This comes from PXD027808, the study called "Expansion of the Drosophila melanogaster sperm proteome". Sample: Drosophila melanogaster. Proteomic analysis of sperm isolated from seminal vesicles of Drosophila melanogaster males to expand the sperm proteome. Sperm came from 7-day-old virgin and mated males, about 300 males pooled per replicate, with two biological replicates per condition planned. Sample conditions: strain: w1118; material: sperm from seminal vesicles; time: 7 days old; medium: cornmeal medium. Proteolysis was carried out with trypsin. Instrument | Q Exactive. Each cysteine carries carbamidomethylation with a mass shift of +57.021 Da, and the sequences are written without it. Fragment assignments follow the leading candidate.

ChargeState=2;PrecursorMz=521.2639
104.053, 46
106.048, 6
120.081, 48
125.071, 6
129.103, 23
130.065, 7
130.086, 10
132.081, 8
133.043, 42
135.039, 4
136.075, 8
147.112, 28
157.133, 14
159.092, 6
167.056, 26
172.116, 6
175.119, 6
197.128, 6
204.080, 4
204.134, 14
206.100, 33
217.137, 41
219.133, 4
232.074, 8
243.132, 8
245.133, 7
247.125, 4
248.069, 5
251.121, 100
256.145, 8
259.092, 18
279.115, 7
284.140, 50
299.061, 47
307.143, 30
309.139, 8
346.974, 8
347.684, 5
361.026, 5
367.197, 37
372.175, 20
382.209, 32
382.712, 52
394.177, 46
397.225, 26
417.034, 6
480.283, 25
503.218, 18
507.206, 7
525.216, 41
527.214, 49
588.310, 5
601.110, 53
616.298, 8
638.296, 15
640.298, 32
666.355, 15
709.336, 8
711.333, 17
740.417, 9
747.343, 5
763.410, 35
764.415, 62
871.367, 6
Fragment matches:
ion	m/z
a(2)	251.121
immonium F	120.081
immonium M	104.053
y(3)	367.197
y(6)	763.410
y(6)²⁺	382.209
y(1)	147.112
internal PWI	397.225
y(4)	480.283
y(1)-H2O	129.103
y(5)	666.355
y(2)	204.134
y(1)-NH3	130.086
immonium Y	136.075
b(2)	279.115
immonium W	159.092
Best match: MFPWIYGK (0.99)
Mods: none
Share of listed intensity explained: 34%
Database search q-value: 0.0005
Neutral mass: 1040.513 Da